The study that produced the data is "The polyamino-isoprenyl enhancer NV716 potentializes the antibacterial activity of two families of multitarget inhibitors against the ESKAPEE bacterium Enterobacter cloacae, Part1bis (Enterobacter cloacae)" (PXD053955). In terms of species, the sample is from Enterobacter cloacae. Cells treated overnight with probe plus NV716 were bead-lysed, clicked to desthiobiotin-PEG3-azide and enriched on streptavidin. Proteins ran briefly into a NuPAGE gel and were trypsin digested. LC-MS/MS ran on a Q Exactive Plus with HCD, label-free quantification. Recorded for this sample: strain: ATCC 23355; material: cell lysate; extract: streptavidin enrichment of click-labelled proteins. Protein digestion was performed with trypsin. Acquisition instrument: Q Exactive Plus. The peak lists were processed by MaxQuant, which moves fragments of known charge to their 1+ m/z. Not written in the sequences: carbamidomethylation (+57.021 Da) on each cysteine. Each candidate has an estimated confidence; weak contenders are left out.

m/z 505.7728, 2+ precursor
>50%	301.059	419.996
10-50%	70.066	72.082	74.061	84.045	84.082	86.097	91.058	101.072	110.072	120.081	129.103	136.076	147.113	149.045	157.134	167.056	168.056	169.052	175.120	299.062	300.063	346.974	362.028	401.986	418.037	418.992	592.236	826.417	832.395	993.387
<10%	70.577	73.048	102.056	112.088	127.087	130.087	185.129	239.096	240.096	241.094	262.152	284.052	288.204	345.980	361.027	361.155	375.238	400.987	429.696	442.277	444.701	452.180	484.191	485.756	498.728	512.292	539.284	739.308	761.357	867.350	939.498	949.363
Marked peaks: 175.12 = y1 +R; 288.20 = y2 +L; 375.24 = y3 +S; 512.29 = y4 +H; 826.42 = y7 +GEQ; 939.50 = y8 +L; 185.13 = b2 +AL; 157.13 = a2; 84.05 = immonium E-H2O; 86.10 = immonium L/I; 101.07 = immonium Q; 102.06 = immonium E; 110.07 = immonium H; 112.09 = immonium R-NH3
Candidate: ALGEQHSLR
Est. probability: 0.99
PTMs: none | Molecular formula: C42H71N15O14 | Monoisotopic mass: 1009.5305 Da | Precursor error: +0.5 ppm | Matched intensity: 24% | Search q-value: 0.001 | Protein match: Xylulose kinase (xylB, A0ABD0BT12) | Protein positions: 58-66 | Protein's organism: Enterobacter cloacae